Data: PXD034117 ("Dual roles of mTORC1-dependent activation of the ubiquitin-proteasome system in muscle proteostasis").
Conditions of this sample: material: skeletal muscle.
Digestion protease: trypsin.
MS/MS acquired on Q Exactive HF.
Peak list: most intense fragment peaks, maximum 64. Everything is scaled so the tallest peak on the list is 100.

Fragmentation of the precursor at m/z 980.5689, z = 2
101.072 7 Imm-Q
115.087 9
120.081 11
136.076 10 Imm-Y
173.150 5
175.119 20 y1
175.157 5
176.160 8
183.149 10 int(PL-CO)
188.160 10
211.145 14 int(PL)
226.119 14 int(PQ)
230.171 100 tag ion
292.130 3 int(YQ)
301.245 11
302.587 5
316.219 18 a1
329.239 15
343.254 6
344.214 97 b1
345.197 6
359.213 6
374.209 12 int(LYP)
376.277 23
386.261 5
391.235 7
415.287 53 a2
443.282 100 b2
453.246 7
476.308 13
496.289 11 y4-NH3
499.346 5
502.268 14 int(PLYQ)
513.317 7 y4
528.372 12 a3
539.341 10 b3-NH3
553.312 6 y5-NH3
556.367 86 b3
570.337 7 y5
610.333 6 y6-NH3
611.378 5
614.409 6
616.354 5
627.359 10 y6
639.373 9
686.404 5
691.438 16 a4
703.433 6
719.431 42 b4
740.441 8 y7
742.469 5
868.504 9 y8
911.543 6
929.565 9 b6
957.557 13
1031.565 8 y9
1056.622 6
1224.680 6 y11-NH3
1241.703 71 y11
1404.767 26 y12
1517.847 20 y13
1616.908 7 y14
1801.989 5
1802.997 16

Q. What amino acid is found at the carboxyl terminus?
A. R (arginine).

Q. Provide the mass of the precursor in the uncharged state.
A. 1959.123 Da = 2 × (m/z − 1.00728).

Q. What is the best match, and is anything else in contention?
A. (+229.16)-NVLYPLYQLGGPQLR (99%)

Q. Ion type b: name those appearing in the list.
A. b1, b2, b3, b4 and b6.

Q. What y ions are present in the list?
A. y1, y4, y5, y6, y7, y8, y9, y11, y12, y13 and y14.